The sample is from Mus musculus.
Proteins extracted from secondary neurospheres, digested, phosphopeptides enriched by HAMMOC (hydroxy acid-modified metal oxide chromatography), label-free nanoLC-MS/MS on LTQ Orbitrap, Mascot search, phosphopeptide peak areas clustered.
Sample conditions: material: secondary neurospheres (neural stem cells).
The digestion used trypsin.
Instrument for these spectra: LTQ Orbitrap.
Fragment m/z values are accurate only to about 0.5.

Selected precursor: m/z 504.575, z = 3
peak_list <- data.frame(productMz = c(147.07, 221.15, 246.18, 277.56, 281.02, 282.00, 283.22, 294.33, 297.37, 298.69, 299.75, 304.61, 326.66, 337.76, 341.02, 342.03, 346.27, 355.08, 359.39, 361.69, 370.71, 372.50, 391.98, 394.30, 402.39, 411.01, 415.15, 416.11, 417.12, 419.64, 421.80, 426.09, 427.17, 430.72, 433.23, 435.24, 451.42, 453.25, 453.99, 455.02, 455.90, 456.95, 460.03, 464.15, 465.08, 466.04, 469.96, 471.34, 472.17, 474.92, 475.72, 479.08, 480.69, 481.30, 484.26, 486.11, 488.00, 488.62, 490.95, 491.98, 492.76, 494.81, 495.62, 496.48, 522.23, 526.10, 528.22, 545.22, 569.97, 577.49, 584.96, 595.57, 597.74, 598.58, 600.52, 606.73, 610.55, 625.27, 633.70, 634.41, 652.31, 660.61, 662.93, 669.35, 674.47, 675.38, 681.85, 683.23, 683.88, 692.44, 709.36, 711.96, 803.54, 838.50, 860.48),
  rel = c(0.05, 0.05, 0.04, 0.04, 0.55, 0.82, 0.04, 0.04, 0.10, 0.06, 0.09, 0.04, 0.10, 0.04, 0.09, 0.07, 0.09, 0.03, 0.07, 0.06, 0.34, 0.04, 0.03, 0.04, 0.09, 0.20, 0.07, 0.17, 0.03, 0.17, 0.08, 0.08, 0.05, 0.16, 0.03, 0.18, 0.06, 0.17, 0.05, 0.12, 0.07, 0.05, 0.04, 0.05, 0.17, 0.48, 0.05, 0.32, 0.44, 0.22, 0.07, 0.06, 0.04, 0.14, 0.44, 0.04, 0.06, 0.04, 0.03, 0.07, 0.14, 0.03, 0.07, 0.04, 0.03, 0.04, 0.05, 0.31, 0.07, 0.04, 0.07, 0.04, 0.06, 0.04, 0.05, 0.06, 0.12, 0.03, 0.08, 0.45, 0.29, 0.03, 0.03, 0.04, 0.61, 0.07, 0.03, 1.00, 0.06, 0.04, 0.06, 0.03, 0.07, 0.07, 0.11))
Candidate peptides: {"RNS[+79.9663]LTGEEGELVK": "probable, 90%", "RNSLT[+79.9663]GEEGELVK": "unlikely, 10%"}
Matched intensity: 45%
Observed mass: 1510.703 Da
Stretches of unproven order: R1-L4, G9-E10
Labelled peaks (best match):
147.07: y1
246.18: y2
326.66: b5(2+)
346.27: b6-18(2+)
359.39: y3
370.71: b7-98(2+)
402.39: y7(2+)
419.64: b7(2+)
421.80: y8-18(2+)
430.72: y8(2+)
435.24: b8-98(2+)
453.25: b4-98
472.17: prec-98(3+)
481.30: y9(2+)
484.26: b8(2+)
545.22: y5
584.96: b11-98(2+)
633.70: b11(2+)
652.31: b5
674.47: y6
675.38: y6 iso1
683.23: b12(2+)
709.36: b6
803.54: y7
838.50: b7
860.48: y8